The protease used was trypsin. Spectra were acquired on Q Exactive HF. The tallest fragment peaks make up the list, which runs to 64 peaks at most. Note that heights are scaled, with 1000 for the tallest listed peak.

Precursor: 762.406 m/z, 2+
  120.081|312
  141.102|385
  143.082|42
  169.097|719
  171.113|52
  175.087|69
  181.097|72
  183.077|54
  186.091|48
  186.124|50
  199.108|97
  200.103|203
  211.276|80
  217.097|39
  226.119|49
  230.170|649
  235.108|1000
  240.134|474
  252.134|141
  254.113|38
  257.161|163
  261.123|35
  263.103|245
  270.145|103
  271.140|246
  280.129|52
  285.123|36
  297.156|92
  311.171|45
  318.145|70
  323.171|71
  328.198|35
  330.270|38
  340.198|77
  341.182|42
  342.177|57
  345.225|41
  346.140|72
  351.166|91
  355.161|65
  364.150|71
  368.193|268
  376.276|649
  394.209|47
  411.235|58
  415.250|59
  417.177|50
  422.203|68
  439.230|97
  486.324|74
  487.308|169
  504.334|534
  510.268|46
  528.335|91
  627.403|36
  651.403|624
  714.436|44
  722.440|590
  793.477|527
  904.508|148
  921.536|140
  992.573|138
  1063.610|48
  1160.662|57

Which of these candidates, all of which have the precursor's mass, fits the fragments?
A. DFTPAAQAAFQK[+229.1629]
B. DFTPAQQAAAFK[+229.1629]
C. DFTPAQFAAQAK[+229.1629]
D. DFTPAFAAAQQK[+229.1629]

DFTPAAQAAFQK[+229.1629], labeled A. Looking at matched b and y ions, we get 11 for A, 6 for B, 6 for C and 7 for D.

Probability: 99%
What each peak is: 376.276 y1, 504.334 y2, 651.403 y3, 722.440 y4, 793.477 y5, 921.536 y6, 992.573 y7, 1063.610 y8, 1160.662 y9, 263.103 b2, 364.150 b3, 486.324 y2-H2O, 487.308 y2-NH3, 904.508 y6-NH3, 346.140 b3-H2O, 235.108 a2, 141.102 int PA-CO, 143.082 int AA, 169.097 int PA, 171.113 int TP-CO, 181.097 int TP-H2O, 199.108 int TP, 200.103 int AQ, 240.134 int PAA, 252.134 int TPA-H2O, 270.145 int TPA, 271.140 int AAQ, 341.182 int TPAA, 342.177 int AAQA, 368.193 int PAAQ, 439.230 int PAAQA, 510.268 int PAAQAA, 120.081 imm. F, 230.170 tag ion